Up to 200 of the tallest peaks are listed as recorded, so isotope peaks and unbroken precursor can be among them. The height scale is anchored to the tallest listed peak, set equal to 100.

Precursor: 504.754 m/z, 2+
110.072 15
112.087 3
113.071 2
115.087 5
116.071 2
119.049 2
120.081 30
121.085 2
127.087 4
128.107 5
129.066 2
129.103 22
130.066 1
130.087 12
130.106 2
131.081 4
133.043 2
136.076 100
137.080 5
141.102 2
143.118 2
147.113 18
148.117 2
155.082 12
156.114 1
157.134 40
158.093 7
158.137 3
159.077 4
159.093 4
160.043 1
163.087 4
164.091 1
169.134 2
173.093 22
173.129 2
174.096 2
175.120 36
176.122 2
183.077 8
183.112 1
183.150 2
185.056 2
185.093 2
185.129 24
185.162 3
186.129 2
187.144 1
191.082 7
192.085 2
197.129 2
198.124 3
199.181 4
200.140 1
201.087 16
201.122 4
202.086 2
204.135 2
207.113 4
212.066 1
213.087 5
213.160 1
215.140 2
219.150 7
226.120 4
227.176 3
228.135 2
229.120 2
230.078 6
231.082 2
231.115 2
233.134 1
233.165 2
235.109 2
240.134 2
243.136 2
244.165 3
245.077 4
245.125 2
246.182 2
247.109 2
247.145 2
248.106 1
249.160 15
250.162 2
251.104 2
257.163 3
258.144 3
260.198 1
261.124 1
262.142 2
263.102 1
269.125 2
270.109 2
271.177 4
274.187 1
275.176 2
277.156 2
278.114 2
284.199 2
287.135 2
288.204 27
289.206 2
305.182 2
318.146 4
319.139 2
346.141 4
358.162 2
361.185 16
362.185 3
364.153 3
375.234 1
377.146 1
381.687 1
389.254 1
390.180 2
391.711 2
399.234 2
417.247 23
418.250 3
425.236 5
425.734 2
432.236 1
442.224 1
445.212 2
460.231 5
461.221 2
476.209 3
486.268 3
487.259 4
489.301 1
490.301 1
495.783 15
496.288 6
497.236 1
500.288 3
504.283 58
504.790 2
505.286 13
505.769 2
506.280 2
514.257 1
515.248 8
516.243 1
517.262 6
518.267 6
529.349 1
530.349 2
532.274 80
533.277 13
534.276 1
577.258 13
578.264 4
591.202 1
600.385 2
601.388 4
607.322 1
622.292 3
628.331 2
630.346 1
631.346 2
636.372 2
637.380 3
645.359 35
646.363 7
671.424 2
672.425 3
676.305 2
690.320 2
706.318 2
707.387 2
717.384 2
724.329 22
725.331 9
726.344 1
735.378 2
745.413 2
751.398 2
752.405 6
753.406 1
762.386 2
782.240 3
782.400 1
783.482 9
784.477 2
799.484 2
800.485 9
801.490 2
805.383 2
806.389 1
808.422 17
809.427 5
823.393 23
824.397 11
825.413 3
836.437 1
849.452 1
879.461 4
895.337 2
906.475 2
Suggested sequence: EAYIN[Deamidated]ELR [very high]
Organism: Bombyx mori
Identified fragments: 136.076 Y immonium; 532.274 y4; 175.120 y1; 645.359 y5; 288.204 y2; 417.247 y3; 173.093 a2; 808.422 y6; 201.087 b2; 249.160 int YI-CO; 533.277 y4 13C; 183.077 b2-H2O; 515.248 y4-NH3; 646.363 y5 13C; 158.093 y1-NH3; 137.080 Y immonium 13C; 809.427 y6 13C; 271.177 y2-NH3; 346.141 b3-H2O; 207.113 int AY-CO; 245.077 int N[Deamidated]E; 879.461 y7; 201.122 int IN[Deamidated]-CO; 364.153 b3; 112.087 R-NH3 immonium; 418.250 y3 13C; 628.331 y5-NH3; 289.206 y2 13C; 176.122 y1 13C; 250.162 int YI-CO 13C; 215.140 int EL-CO; 277.156 int YI; 235.109 int AY; 243.136 int EL; 358.162 int IN[Deamidated]E; 229.120 int IN[Deamidated]; 399.234 y3-H2O; 174.096 a2 13C; 534.276 y4 13C2

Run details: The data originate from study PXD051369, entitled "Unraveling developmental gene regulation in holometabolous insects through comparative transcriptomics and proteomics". Organism(s): Bombyx mori. Sample conditions: material: whole animal; time: pupa, day 3 post-pupation; stage: pupa. For digestion, trypsin was used. Acquisition details: instrument Orbitrap Exploris 480, fragmentation HCD.